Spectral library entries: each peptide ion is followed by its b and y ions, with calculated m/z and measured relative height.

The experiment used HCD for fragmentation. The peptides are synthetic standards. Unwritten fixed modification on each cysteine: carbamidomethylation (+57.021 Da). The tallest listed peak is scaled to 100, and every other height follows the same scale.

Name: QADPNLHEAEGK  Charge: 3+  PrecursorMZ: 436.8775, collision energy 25
147.113: 2 = y1; 200.103: 2 = b2; 204.134: 14 = y2; 315.130: 1 = b3; 335.661: 9 = y6++; 392.203: 6 = y7++; 404.214: 5 = y4; 449.225: 12 = y8++; 497.751: 100 = y9++; 533.257: 8 = y5;
555.265: 24 = y10++; 581.760: 2 = b11++; 590.783: 6 = y11++; 670.315: 10 = y6; 783.400: 5 = y7; 897.442: 2 = y8

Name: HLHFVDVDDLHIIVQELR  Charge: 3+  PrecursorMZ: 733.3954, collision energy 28
175.119: 11 = y1; 251.150: 100 = b2; 288.203: 25 = y2; 388.209: 11 = b3; 504.303: 29 = y8++; 535.278: 7 = b4; 539.751: 11 = b9++; 545.304: 11 = y4; 560.846: 36 = y9++; 618.359: 11 = y10++;
634.346: 7 = b5; 644.373: 21 = y5; 664.823: 61 = b11++; 721.365: 32 = b12++; 725.407: 14 = y12++; 749.373: 11 = b6; 757.457: 68 = y6; 777.907: 11 = b13++; 782.920: 11 = y13++; 827.441: 7 = b14++;
832.454: 18 = y14++; 870.541: 54 = y7; 905.989: 36 = y15++; 955.992: 7 = b16++; 963.468: 7 = b8; 974.518: 93 = y16++; 1007.600: 11 = y8; 1031.060: 7 = y17++; 1078.495: 29 = b9; 1191.579: 25 = b10

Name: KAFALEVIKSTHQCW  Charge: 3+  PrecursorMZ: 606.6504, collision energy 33
200.139: 29 = b2; 205.097: 100 = y1; 347.208: 17 = b3; 365.128: 100 = y2; 418.245: 17 = b4; 473.714: 17 = y7++; 493.186: 17 = y3; 530.256: 8 = y8++; 531.329: 21 = b5; 579.790: 8 = y9++;
630.245: 21 = y4; 644.311: 8 = y10++; 660.372: 38 = b6; 663.382: 25 = b12++; 700.853: 8 = y11++; 727.412: 8 = b13++; 731.293: 8 = y5; 736.372: 8 = y12++; 759.440: 33 = b7; 807.427: 4 = b14++;
809.906: 17 = y13++; 818.325: 33 = y6; 845.424: 12 = y14++; 872.524: 12 = b8; 946.420: 33 = y7; 1059.504: 17 = y8; 1158.572: 4 = y9

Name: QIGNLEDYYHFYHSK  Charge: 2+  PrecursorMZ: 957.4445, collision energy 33
147.113: 13 = y1; 234.145: 77 = y2; 242.150: 51 = b2; 299.171: 15 = b3; 371.204: 100 = y3; 413.214: 20 = b4; 526.298: 4 = b5; 534.267: 70 = y4; 572.764: 4 = y8++; 630.278: 12 = y9++;
681.336: 89 = y5; 694.799: 8 = y10++; 751.341: 12 = y11++; 770.368: 5 = b7; 808.362: 9 = y12++; 818.394: 98 = y6; 836.873: 29 = y13++; 884.392: 11 = b14++; 893.415: 12 = y14++; 981.458: 53 = y7;
1096.495: 4 = b9; 1144.521: 59 = y8; 1233.553: 7 = b10; 1259.548: 60 = y9; 1380.622: 7 = b11; 1388.591: 66 = y10; 1501.675: 27 = y11; 1543.685: 5 = b12; 1615.718: 8 = y12; 1672.739: 53 = y13

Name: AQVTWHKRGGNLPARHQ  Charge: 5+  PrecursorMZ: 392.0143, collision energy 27
147.076: 38 = y1; 147.417: 3 = y3+++; 200.103: 31 = b2; 284.135: 7 = y2; 304.667: 53 = y5++; 361.209: 5 = y6++; 369.204: 4 = y10+++; 411.902: 20 = y11+++; 440.236: 37 = y3; 457.589: 81 = y12+++;
475.252: 12 = y9++; 511.274: 36 = y4; 519.615: 62 = y13+++; 553.302: 95 = y10++; 586.320: 5 = y15+++; 608.326: 100 = y5; 617.350: 34 = y11++; 685.879: 36 = y12++

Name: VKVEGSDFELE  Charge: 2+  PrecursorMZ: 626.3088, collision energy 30
148.060: 92 = y1; 228.171: 8 = b2; 261.145: 71 = y2; 327.239: 3 = b3; 456.282: 8 = b4; 496.240: 8 = b9++; 600.335: 5 = b6; 715.362: 18 = b7; 862.430: 23 = b8; 991.473: 100 = b9;
1104.557: 23 = b10

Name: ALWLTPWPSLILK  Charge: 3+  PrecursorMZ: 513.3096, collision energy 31
147.113: 9 = y1; 185.128: 21 = b2; 187.144: 3 = y3++; 260.197: 12 = y2; 335.729: 2 = y6++; 371.208: 18 = b3; 373.281: 4 = y3; 428.768: 4 = y7++; 477.295: 29 = y8++; 484.292: 5 = b4;
527.818: 12 = y9++; 573.397: 4 = y5; 585.340: 8 = b5; 670.450: 100 = y6; 682.392: 6 = b6; 856.529: 13 = y7; 953.582: 23 = y8; 1054.630: 9 = y9

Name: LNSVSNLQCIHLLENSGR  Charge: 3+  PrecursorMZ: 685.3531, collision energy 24
228.134: 30 = b2; 315.166: 16 = b3; 414.235: 5 = b4; 433.215: 3 = y4; 562.258: 3 = y5; 599.803: 8 = y10++; 663.833: 16 = y11++; 675.342: 5 = y6; 720.375: 14 = y12++; 777.396: 14 = y13++;
788.426: 5 = y7; 820.912: 100 = y14++; 870.446: 24 = y15++; 913.963: 68 = y16++; 925.485: 5 = y8; 970.984: 14 = y17++

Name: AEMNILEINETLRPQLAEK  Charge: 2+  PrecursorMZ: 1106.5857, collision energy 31
147.113: 17 = y1; 201.087: 39 = b2; 276.155: 15 = y2; 332.127: 17 = b3; 347.193: 22 = y3; 446.170: 73 = b4; 460.277: 12 = y4; 559.254: 74 = b5; 672.339: 24 = b6; 685.388: 64 = y6;
706.399: 6 = y12++; 770.920: 13 = y13++; 801.381: 34 = b7; 827.462: 15 = y14++; 841.489: 30 = y7; 884.004: 14 = y15++; 914.465: 13 = b8; 941.026: 17 = y16++; 954.573: 19 = y8; 1006.546: 29 = y17++;
1033.533: 6 = b18++; 1055.621: 35 = y9; 1071.067: 6 = y18++; 1157.551: 5 = b10; 1184.663: 28 = y10; 1298.706: 100 = y11; 1411.790: 69 = y12; 1527.784: 30 = b13; 1540.833: 80 = y13; 1653.917: 85 = y14;
1767.001: 11 = y15

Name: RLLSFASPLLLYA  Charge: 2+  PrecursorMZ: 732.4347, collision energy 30
253.118: 77 = y2; 366.202: 7 = y3; 383.277: 3 = b3; 388.227: 4 = b7++; 436.753: 39 = b8++; 470.309: 3 = b4; 493.295: 46 = b9++; 549.837: 37 = b10++; 606.379: 8 = b11++; 617.377: 4 = b5;
688.414: 12 = b6; 689.423: 6 = y6; 775.446: 34 = b7; 776.455: 9 = y7; 985.583: 95 = b9; 1098.667: 100 = b10; 1211.751: 85 = b11

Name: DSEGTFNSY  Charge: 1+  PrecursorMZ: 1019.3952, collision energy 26
182.081: 4 = y1; 203.066: 10 = b2; 269.113: 26 = y2; 332.109: 18 = b3; 383.156: 42 = y3; 389.130: 24 = b4; 490.178: 100 = b5; 530.225: 58 = y4; 631.272: 16 = y5; 637.246: 86 = b6;
751.289: 46 = b7; 817.336: 22 = y7; 838.321: 88 = b8; 904.368: 2 = y8

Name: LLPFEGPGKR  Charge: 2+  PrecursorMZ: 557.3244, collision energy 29
175.119: 3 = y1; 227.175: 5 = b2; 395.714: 3 = y7++; 444.240: 100 = y8++; 457.288: 2 = y4; 500.782: 5 = y9++; 514.310: 8 = y5; 643.352: 11 = y6; 790.421: 6 = y7; 887.473: 26 = y8